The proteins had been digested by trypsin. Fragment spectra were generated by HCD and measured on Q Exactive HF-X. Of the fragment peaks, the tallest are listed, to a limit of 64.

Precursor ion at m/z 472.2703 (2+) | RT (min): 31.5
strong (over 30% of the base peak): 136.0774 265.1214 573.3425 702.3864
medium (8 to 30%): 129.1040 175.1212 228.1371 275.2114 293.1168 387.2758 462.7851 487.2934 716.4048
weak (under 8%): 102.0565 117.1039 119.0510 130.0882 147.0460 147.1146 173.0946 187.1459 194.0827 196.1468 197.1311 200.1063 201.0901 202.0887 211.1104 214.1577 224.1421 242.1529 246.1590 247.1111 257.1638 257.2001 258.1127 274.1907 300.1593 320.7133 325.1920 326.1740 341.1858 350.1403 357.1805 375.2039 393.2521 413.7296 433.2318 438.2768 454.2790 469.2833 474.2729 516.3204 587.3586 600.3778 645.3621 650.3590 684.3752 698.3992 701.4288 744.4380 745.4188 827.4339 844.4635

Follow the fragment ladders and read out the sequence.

Converting the precursor at m/z 472.2703 (2+) to neutral mass gives 942.526 Da.

y-ion ladder, read starting at the C-terminus, from H2O plus a proton (19.018):
y1 175.1212: +156.1034 = R
y2 246.1590: +71.0378 = A
y3 375.2039: +129.0449 = E
y4 474.2729: +99.0690 = V
y5 587.3586: +113.0857 = L/I
y6 716.4048: +129.0462 = E
y7 844.4635: +128.0587 = Q
Step from the final y ion to the whole peptide (MH+): 99.07 = V

b series read N-terminus first; origin at a proton (1.007):
b2 228.1371: +227.1298 = a gap consistent with A + R, or L/I + N, or Q + V
b3 357.1805: +129.0434 = E

VQEIVEAR is the matched peptide, and its calculated mass is 942.513 Da. The steps do not tell L from I, so the letters chosen there are not shown by the ladders.

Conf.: 99%
Fragment annotation:
102.0565 → imm E
175.1212 → y1
211.1104 → b2-NH3
228.1371 → b2
246.1590 → y2
357.1805 → b3
375.2039 → y3
413.7296 → y7-H2O++
474.2729 → y4
587.3586 → y5
716.4048 → y6
827.4339 → y7-NH3
844.4635 → y7
Probable co-eluting peptide: AEVEANLAK [z=2] - y1 147.1146, b2 201.0901, b3 300.1593, y5 516.3204, y6 645.3621, y7 744.4380